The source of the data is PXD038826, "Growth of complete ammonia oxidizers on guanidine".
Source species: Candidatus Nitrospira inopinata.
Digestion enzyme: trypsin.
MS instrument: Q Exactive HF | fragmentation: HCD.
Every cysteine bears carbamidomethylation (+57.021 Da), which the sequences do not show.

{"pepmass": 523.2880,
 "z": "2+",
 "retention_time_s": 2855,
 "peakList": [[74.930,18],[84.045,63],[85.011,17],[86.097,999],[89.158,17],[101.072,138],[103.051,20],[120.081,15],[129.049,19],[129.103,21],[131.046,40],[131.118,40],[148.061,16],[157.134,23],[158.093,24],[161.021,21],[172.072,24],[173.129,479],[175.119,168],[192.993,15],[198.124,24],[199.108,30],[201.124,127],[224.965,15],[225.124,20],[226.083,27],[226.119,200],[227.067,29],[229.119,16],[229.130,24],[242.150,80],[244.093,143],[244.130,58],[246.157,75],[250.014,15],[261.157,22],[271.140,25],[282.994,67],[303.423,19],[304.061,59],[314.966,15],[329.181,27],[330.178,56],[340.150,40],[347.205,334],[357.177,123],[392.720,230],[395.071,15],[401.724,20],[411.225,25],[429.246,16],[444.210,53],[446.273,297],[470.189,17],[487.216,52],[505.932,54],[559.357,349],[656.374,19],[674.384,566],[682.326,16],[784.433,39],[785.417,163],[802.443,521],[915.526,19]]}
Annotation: y1 +R at 175.12; y2 +A at 246.16; y3 +T at 347.21; y4 +V at 446.27; y5 +L at 559.36; y6 +D at 674.38; y7 +Q at 802.44; y7^2+ at 401.72; y8 +I at 915.53; b1 +(carb)-S at 131.05; b2 +I at 244.13; b4 +QD at 487.22; y1-NH3 at 158.09; y2-NH3 at 229.13; y3-NH3 at 330.18; y4-NH3 at 429.25; y6-H2O at 656.37; y6-NH3^2+ at 329.18; y7-H2O at 784.43; y7-NH3 at 785.42; y7-H2O^2+ at 392.72; b2-H2O at 226.12; b4-NH3 at 470.19; a1 at 103.05; internal-VT-CO at 173.13; internal-VT at 201.12; internal-DL at 229.12; internal-IQ at 242.15; internal-QD at 244.09; internal-IQD at 357.18; immonium Q-NH3 at 84.05; immonium L/I at 86.10; immonium Q at 101.07
ID: (carb)-SIQDLVTAR (confidence 85%)
Mods: carbamylation on the N-terminus; Error: +4.8 ppm; Explained intensity: 87%; Cleavages seen: 8 of 8; Protein match: Orotidine 5'-phosphate decarboxylase (pyrF, A0A0S4KT81); Protein's organism: Candidatus Nitrospira; Observed mass: 1044.561 Da